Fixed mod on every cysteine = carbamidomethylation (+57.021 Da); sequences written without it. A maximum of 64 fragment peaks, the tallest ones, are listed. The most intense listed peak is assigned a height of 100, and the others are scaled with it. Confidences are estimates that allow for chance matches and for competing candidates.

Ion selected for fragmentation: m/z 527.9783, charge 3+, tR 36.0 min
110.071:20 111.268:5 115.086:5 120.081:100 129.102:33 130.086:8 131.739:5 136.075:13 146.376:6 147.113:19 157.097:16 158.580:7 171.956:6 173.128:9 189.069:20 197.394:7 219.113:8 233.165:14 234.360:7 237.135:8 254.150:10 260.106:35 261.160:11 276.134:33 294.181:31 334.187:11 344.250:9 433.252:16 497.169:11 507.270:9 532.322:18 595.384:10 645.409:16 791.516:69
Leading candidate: MGAFLASIPVHVVLK
Chance of being right: 90%
Modifications: none | Chemical formula: C75H124N18O17S | Precursor mass error: +1.1 ppm | Bond coverage: 5 of 14 | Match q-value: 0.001
Interpreted peaks: 110.07 (imm. H), 120.08 (imm. F), 129.10 (y1-H2O), 130.09 (y1-NH3), 147.11 (y1), 189.07 (b2), 219.11 (int(AF)), 233.17 (int(FL-CO)), 237.14 (int(VH)), 260.11 (b3), 261.16 (int(FL)), 276.13 (int(GAF)), 334.19 (int(PVH)), 433.25 (int(PVHV)), 532.32 (int(PVHVV)), 595.38 (y5), 645.41 (int(PVHVVL)), 791.52 (y7)

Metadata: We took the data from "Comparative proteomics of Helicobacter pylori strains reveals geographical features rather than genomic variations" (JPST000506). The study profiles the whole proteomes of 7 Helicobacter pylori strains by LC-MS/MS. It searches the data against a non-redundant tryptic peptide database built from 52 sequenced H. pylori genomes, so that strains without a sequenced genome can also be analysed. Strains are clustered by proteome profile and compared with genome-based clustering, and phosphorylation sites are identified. Digestion was done with trypsin.